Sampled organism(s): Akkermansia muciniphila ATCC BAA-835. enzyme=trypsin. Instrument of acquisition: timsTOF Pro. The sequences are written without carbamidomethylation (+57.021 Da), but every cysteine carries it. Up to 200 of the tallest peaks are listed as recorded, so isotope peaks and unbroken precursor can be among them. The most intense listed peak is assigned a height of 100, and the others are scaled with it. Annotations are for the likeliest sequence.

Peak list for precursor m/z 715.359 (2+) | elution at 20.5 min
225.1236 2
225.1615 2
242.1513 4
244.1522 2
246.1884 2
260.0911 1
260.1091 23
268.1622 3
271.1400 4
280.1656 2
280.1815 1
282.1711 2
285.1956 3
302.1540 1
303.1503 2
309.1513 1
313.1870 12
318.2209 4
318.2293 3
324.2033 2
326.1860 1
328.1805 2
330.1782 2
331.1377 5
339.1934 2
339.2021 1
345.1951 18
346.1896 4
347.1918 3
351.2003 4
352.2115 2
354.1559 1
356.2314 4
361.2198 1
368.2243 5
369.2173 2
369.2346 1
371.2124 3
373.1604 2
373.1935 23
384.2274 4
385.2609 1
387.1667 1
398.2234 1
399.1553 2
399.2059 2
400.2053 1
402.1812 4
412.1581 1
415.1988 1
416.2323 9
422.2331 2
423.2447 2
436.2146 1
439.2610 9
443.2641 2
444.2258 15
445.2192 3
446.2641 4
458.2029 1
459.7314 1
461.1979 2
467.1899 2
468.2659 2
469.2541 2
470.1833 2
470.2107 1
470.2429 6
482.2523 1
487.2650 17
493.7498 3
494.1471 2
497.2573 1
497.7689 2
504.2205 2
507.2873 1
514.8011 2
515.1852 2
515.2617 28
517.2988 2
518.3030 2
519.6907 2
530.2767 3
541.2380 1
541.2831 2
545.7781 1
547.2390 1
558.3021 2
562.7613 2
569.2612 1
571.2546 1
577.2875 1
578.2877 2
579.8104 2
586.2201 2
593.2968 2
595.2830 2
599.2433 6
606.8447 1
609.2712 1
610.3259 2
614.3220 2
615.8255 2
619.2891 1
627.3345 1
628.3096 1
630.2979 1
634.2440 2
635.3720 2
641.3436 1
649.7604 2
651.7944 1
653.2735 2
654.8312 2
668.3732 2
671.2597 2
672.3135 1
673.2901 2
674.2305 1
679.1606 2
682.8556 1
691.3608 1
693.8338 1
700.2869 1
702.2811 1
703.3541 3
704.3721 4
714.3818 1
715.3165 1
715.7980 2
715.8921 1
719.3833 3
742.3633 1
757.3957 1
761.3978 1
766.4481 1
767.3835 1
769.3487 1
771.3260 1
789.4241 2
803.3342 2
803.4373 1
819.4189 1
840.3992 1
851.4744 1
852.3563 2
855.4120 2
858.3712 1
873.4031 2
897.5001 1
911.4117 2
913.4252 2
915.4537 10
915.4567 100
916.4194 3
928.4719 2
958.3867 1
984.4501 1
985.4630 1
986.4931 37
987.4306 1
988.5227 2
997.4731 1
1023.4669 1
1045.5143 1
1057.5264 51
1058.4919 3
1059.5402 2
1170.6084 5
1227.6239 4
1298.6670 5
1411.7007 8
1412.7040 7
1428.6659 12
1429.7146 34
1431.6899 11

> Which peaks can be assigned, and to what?
y(4)+ = 446.2641 | y(5)+ +A = 517.2988 | y(8)+ +PDW = 915.4567 | y(9)+ +A = 986.4931 | y(9)++ = 493.7498 | y(10)+ +A = 1057.5264 | y(11)+ +L = 1170.6084 | y(12)+ +G = 1227.6239 | y(12)++ = 614.3220 | y(13)+ +A = 1298.6670 | b(3)+ +MAG = 260.1091 | b(4)+ +L = 373.1935 | b(5)+ +A = 444.2258 | b(6)+ +A = 515.2617 | b(9)+ +PDW = 913.4252 | b(10)+ +A = 984.4501 | y(11)-NH3++ = 577.2875 | b(6)-H2O+ = 497.2573 | a(4)+ = 345.1951 | a(5)+ = 416.2323 | precursor+ = 1429.7146 | internal-AGL = 242.1513 | internal-AGLA = 313.1870 | internal-WAE = 387.1667 | internal-PDWAE = 599.2433

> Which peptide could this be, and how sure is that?
- MAGLAAPDWAEGLK [0.99]

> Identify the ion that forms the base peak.
The ion y(8)+ accounts for m/z 915.4567: the last 8 residues (PDWAEGLK), charge 1+.

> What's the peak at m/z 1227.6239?
The ion y(12)+ accounts for m/z 1227.6239: the last 12 residues (GLAAPDWAEGLK), charge 1+.

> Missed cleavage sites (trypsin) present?
None were missed.